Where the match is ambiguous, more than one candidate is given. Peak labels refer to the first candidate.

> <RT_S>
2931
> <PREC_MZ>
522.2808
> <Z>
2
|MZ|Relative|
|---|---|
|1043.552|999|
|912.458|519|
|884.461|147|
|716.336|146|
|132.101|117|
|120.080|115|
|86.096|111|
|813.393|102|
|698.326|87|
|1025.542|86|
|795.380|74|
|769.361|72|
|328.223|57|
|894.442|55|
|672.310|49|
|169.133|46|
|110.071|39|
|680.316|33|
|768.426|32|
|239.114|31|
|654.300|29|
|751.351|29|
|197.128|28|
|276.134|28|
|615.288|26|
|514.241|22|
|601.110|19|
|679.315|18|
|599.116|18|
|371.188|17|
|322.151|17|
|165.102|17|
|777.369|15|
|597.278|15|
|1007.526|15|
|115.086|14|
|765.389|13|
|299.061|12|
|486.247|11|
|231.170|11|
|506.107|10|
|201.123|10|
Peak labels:
y1 +L	132.101
y2 +V	231.170
y3 +P	328.223
y7	768.426
b2 +FQ	276.134
b4 +TH	514.241
b5 +T	615.288
b6 +T	716.336
b7 +P	813.393
b8 +V	912.458
b5-H2O	597.278
b6-H2O	698.326
b7-H2O	795.380
b8-H2O	894.442
a4	486.247
a8	884.461
precursor	1043.552
int. PV-CO	169.133
int. PV	197.128
int. TH	239.114
imm L/I	86.096
imm H	110.071
imm F	120.080
Top hit: FQTHTTPVL - 99%
Intensity explained: 85%; Cleavages seen: 6 of 8; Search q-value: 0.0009; Source protein: 26S proteasome non-ATPase regulatory subunit 2 (PSMD2, Q13200); Location: 865-873; Organism: Homo sapiens; Measured neutral mass: 1042.547 Da; Residues the ladder does not order: F1-Q2, T3-H4

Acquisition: Sample organism: Homo sapiens. Experimental condition: run type: fraction series; strain: SK-N-MC expressing HLA-A*02:01; material: cells; health: Ewing sarcoma; treatment: untreated; extract: HLA class I peptides (bb7.2 immunoprecipitation); fraction: 8. Sample preparation did not include digestion with a protease. Tandem mass spectra were obtained on Orbitrap Fusion.